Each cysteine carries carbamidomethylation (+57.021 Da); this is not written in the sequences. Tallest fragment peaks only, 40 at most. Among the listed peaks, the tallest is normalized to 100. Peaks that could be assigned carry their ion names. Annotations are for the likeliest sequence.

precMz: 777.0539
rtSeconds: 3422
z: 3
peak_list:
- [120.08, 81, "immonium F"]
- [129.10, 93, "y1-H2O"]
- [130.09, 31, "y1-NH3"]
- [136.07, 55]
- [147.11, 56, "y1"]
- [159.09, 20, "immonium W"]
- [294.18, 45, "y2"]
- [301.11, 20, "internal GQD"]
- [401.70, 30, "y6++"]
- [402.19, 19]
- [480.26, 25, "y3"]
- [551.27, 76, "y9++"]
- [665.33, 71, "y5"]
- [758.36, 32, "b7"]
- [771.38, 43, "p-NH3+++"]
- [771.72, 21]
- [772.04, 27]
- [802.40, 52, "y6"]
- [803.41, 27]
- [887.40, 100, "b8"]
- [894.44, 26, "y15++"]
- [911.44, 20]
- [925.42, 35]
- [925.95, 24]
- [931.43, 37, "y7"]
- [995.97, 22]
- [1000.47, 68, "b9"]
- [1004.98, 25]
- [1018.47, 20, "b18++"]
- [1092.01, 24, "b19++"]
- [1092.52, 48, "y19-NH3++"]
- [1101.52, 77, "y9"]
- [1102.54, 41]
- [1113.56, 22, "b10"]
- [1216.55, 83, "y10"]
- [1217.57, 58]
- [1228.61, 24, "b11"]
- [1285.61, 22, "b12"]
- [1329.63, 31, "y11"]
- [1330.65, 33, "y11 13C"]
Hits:
#1 KGQDITDEILDGLEHGQWFK: 0.99
Mods: none
Monoisotopic mass: 2328.1386 Da
Precursor mass error: +0.5 ppm
Share of listed intensity explained: 78%
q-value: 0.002
Precursor neutral mass: 2328.140 Da

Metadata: The protease used was trypsin. Data were collected with HCD fragmentation on Orbitrap Exploris 480.